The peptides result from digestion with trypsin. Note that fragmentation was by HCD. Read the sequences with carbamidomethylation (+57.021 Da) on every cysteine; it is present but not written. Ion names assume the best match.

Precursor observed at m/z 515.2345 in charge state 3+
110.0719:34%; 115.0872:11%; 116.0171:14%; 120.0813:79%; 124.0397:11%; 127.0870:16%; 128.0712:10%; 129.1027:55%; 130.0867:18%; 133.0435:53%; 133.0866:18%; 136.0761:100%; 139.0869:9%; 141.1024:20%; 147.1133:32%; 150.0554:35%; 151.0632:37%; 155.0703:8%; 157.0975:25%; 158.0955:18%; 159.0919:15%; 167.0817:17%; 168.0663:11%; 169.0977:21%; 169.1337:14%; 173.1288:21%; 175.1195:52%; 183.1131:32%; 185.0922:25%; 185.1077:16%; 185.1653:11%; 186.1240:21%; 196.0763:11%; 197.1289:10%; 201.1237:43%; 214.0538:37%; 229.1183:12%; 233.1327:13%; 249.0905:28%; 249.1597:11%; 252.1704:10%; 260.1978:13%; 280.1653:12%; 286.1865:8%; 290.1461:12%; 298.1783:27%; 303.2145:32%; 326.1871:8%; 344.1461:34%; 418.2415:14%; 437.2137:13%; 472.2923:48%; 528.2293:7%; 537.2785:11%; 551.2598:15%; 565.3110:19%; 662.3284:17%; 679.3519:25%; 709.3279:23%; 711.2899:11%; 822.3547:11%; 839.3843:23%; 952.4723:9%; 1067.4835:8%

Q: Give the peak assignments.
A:
y1 +K: 147.1133
y2 +R: 303.2145
y3 +D: 418.2415
y4 +F: 565.3110
y5 +N: 679.3519
y6 +C: 839.3843
y7 +L: 952.4723
b2 +TM(+15.99): 249.0905
y1-H2O: 129.1027
y1-NH3: 130.0867
y2-NH3: 286.1865
y5-NH3: 662.3284
y6-NH3: 822.3547
b2-CH4SO: 185.0922
b3-CH4SO: 298.1783
b5-CH4SO: 528.2293
LDD internal: 344.1461
imm(F): 120.0813
imm(C(cam)): 133.0435

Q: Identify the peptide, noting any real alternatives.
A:
1) TM(+15.99)LDDLCNFDRK (0.99)